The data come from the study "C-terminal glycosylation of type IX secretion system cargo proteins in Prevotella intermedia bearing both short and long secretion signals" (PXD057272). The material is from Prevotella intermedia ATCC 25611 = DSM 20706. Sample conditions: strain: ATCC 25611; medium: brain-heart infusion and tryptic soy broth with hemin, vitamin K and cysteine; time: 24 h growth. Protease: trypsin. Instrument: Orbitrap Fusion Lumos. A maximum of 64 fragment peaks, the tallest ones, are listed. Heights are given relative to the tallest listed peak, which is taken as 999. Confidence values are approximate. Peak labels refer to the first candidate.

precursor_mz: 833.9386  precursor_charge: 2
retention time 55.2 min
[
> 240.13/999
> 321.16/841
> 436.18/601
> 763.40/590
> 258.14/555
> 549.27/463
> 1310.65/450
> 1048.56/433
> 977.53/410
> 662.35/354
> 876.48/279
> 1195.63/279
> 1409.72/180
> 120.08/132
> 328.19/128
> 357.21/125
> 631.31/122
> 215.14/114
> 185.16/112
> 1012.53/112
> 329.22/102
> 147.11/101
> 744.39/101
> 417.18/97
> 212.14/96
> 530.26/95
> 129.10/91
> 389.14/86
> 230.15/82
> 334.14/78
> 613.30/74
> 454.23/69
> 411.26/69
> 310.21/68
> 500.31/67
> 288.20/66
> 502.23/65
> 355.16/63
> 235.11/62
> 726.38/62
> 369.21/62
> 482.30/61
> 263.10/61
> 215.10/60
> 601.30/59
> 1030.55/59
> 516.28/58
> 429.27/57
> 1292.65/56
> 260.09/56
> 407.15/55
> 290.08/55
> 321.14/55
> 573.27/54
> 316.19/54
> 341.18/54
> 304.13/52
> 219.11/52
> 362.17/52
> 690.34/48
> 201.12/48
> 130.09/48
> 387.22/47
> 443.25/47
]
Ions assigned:
240.13  b3-H2O
321.16  y2
436.18  y3
763.40  y6
258.14  b3
549.27  y4
1310.65  y11
1048.56  y9
977.53  y8
662.35  y5
876.48  y7
1195.63  y10
1409.72  y12
120.08  F immonium
328.19  internal-IVD
357.21  b4
215.14  internal-TL
329.22  a4
147.11  y1
129.10  y1-H2O
230.15  a3
334.14  internal-DFA
454.23  b5-H2O
235.11  internal-DF-CO
263.10  internal-DF
215.10  internal-VD
601.30  b6-H2O
1030.55  y9-H2O
429.27  internal-TLTL
1292.65  y11-H2O
290.08  internal-DC[+71.0371]
316.19  internal-TLT
304.13  y2-NH3
219.11  internal-FA
362.17  internal-VDF
690.34  b7
201.12  internal-SI
130.09  y1-NH3
387.22  internal-ATLT
443.25  internal-TLID
Assignment: GSIVDFATLTLIDC[+71.0371]K
Match confidence: 90%
Modifications: propionamide on C14; Calculated mass: 1665.8648 Da; Precursor mass error: -1.3 ppm; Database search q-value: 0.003; Observed mass: 1665.863 Da; Residues whose order the peaks leave open: G1-I3